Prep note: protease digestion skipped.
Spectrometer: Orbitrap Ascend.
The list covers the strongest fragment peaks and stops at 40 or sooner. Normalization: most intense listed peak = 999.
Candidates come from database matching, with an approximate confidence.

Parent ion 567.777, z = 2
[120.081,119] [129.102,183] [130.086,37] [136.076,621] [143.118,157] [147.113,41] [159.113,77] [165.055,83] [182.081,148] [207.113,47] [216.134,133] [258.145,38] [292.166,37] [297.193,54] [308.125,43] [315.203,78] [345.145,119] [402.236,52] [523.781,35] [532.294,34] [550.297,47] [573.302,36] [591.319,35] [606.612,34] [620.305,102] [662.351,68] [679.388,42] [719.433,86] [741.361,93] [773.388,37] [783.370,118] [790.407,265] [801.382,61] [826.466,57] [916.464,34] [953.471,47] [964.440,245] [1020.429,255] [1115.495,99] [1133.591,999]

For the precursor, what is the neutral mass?
1133.539 Da, found by subtracting 1.00728 from the m/z and multiplying the difference by 2.

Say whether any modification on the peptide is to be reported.
No reportable modification.

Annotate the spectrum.
182.081: y1, 345.145: y2, 801.382: y6, 964.440: y7, 591.319: b5, 662.351: b6, 790.407: b7, 953.471: b8, 783.370: y6-H2O, 573.302: b5-H2O, 773.388: b7-NH3, 143.118: a2, 136.076: immonium Y

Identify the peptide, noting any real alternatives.
AVYKEAQYY
Chance of being right: 0.99
Other possibilities: nothing close

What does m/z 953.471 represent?
The peak at m/z 953.471 is the ion b8, which here means the first 8 residues (AVYKEAQY), charge 1+.